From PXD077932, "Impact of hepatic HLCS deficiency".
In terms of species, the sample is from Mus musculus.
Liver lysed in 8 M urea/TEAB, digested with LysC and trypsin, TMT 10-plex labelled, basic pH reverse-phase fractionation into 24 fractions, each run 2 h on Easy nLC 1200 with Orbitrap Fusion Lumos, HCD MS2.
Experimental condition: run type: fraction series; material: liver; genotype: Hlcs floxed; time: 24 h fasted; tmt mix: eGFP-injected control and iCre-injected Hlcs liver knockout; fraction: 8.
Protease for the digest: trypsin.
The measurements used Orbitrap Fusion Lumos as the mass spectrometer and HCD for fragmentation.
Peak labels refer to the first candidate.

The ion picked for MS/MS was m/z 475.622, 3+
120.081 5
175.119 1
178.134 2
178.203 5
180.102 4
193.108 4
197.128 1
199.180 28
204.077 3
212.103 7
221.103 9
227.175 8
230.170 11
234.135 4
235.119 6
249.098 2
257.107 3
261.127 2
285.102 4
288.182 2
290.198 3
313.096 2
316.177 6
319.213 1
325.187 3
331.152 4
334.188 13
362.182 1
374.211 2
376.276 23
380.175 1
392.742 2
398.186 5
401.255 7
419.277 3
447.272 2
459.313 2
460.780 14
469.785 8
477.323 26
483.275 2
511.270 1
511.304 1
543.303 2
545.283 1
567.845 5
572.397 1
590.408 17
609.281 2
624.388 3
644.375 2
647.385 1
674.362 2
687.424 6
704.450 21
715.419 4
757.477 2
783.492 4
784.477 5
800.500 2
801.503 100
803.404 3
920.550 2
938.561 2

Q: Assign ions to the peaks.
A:
y1 +K(+229.16): 376.276
y2 +T: 477.323
y3 +L: 590.408
y4 +N: 704.450
y5 +P: 801.503
y5^2: 401.255
y6 +H: 938.561
y6^2: 469.785
y7^2 +M(+15.99): 543.303
b2 +LL: 227.175
y2-18: 459.313
y3-18: 572.397
y4-17: 687.424
y5-18: 783.492
y5-17: 784.477
y5-17^2: 392.742
y6-18: 920.550
y6-18^2: 460.780
y7-64^2: 511.304
y9-18^2: 647.385
a2: 199.180
internal-PN: 212.103
internal-HP: 235.119
internal-M(+15.99)H-28: 257.107
internal-LM(+15.99): 261.127
internal-M(+15.99)H: 285.102
internal-PNL: 325.187
internal-LLM(+15.99): 374.211
internal-LM(+15.99)H: 398.186
internal-LLM(+15.99)H: 511.270
cleaved tag: 230.170

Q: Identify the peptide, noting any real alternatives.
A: LLLM(+15.99)HPNLTK(+229.16) - 0.99

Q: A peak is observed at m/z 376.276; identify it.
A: Assignment for m/z 376.276: y1, i.e. the last residue (K), charge 1+.

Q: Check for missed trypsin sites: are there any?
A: No, none.

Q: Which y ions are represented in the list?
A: y1, y2, y3, y4, y5, y6 and y7.

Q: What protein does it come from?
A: Transmembrane protein 214 (Tmem214, Q8BM55), residues 301 to 310.